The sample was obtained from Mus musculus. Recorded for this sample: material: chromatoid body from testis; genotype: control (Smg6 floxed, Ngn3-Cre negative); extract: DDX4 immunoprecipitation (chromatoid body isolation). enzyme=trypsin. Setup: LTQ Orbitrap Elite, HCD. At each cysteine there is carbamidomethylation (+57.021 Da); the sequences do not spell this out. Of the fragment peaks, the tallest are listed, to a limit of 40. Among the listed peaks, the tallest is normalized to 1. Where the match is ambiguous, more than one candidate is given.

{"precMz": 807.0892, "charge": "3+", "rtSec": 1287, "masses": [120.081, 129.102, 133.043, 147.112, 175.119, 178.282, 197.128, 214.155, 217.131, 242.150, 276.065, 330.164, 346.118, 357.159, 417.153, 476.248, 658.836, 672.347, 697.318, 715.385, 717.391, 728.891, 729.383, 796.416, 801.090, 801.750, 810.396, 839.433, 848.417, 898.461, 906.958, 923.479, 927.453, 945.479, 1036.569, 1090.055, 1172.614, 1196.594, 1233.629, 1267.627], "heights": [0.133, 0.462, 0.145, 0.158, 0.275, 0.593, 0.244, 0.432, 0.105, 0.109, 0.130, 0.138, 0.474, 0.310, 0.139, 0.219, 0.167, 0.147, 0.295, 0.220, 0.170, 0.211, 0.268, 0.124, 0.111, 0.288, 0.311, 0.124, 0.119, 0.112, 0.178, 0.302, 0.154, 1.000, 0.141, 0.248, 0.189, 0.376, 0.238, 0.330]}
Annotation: y1 (147.112); y4 (476.248); y6 (717.391); y7 (848.417); y8 (945.479); b2 (242.150); y1-H2O (129.102); b7-NH3 (839.433); b10-H2O (1196.594); b11-H2O++ (672.347); b12-H2O++ (728.891); b12-NH3++ (729.383); b15-H2O++ (906.958); a2 (214.155); prec-H2O+++ (801.090); int. LSE (330.164); int. PMQ (357.159); F immonium (120.081)
Best candidate: QLSENRKPFNFLPMQINTNK (90%)
Mods: none
Molecular formula: C107H171N31O31S
Theoretical neutral mass: 2418.2478 Da
Intensity explained: 47%
Backbone bonds with an ion: 6 of 19
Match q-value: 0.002
From protein: Pericentriolar material 1 protein (Pcm1, Q9R0L6)
Position in protein: 133-152
Measured neutral mass: 2418.246 Da